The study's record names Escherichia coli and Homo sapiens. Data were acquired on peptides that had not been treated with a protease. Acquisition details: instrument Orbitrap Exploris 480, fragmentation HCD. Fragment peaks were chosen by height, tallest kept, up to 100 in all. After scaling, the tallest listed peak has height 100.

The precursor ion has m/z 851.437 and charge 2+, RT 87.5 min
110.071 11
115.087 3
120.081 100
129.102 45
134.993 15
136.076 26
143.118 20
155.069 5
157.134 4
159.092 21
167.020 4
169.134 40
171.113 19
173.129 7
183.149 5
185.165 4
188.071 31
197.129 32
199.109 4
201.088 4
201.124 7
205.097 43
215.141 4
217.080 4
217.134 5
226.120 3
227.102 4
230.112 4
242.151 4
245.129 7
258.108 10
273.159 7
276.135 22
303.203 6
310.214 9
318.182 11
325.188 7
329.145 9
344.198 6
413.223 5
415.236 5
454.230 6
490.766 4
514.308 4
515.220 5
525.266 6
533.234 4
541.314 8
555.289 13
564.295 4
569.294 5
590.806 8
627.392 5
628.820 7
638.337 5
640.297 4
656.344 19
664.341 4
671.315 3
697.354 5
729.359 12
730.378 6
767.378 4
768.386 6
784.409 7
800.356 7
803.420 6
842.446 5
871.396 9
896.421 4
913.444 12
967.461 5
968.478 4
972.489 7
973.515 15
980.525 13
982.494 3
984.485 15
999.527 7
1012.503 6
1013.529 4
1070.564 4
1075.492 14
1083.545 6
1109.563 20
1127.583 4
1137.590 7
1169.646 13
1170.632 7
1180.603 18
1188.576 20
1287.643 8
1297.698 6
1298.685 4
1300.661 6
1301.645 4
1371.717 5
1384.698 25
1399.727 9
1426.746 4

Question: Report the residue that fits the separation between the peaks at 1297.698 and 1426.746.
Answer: Gap 129.048: glutamate (E), residue mass 129.043.

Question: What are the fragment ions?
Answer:
205.097,y1 +W
276.135,y2 +A
533.234,y4 +QE
729.359,y6 +PV
972.489,y8 +KD
1075.492,y9 +C
1188.576,y10 +L
1287.643,y11 +V
1384.698,y12 +P
171.113,b2 +GI
318.182,b3 +F
415.236,b4 +P
514.308,b5 +V
627.392,b6 +L
973.515,b9 +CKD
1070.564,b10 +P
1169.646,b11 +V
1297.698,b12 +Q
1426.746,b13 +E
515.220,y4-18
143.118,a2
310.214,int. PVL
325.188,int. PVQ
329.145,int. QEA
344.198,int. FPV
413.223,int. PVLC
454.230,int. PVQE
525.266,int. PVQEA
541.314,int. PVLCK
656.344,int. PVLCKD
120.081,immonium F
159.092,immonium W

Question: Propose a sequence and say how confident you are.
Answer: GIFPVLCKDPVQEAW
Match confidence: confident
Other candidates: n/a

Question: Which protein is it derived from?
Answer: Pyruvate kinase PKM (PKM, P14618, Homo sapiens), residues 468 to 482.

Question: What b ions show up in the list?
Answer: b2, b3, b4, b5, b6, b9, b10, b11, b12 and b13.

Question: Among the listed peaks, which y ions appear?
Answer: y1, y2, y4, y6, y8, y9, y10, y11 and y12.